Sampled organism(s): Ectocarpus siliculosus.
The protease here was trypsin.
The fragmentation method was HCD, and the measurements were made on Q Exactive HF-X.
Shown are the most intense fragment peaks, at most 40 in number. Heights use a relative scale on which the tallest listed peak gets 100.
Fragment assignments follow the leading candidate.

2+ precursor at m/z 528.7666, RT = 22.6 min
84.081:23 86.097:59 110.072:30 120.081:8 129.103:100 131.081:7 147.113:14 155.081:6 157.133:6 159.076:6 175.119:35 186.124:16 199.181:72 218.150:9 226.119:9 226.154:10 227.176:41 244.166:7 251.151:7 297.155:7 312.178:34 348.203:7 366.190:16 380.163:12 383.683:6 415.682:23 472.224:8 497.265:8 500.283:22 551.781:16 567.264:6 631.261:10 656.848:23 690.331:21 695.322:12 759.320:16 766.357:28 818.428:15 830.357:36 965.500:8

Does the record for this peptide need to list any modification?
Yes, the peptide is modified: oxidation on M7.

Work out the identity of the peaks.
175.119 (y1), 312.178 (y2), 631.261 (y5), 759.320 (y7), 380.163 (y7^2), 830.357 (y8), 415.682 (y8^2), 472.224 (y9^2), 227.176 (b2), 567.264 (y5-64), 695.322 (y7-64), 766.357 (y8-64), 383.683 (y8-64^2), 199.181 (a2), 86.097 (imm. L/I), 110.072 (imm. H)

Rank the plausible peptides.
LLAGAGM(ox)DHR (0.99)

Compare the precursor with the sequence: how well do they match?
Error in ppm: +0.4 (calculated m/z 528.7664).

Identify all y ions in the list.
y1, y2, y5, y7, y8 and y9.

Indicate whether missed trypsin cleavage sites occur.
Count: 0.

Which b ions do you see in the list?
b2.